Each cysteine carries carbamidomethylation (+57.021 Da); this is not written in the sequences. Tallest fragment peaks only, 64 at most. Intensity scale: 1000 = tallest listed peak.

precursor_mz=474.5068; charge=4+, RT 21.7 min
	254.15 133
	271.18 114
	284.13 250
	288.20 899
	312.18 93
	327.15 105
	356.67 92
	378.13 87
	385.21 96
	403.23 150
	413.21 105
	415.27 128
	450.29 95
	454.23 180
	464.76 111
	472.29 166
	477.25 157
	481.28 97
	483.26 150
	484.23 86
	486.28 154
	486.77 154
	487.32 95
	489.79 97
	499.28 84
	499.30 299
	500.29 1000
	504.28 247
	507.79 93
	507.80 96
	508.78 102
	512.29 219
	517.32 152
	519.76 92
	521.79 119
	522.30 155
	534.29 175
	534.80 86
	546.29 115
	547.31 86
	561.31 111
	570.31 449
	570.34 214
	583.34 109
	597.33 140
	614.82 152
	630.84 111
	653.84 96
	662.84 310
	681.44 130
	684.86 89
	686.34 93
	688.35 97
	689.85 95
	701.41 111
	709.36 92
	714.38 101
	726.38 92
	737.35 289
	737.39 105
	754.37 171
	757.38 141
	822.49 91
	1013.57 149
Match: IRTEKVENAPADAPN[Deamidated]IR
Confidence: moderate, 80%
Observed mass: 1893.998 Da
Assignments: 288.20 is y2 | 403.23 is y3 | 686.34 is y6 | 757.38 is y7 | 500.29 is b4 | 662.84 is b12++ | 271.18 is y2-NH3 | 454.23 is y9-H2O++ | 754.37 is y14-NH3++ | 483.26 is b4-NH3 | 477.25 is b8-NH3++ | 512.29 is b9-H2O++ | 561.31 is b10-NH3++ | 653.84 is b12-H2O++ | 689.85 is b13-NH3++ | 284.13 is internal PAD

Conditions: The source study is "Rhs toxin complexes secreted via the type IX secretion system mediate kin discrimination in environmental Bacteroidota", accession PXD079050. Sample organism: Chryseobacterium nematophagum. Recorded for this sample: material: culture supernatant (secreted proteins); genotype: wild type; time: overnight culture; extract: TCA precipitation. Protein digestion was performed with trypsin. MS/MS acquired on timsTOF HT.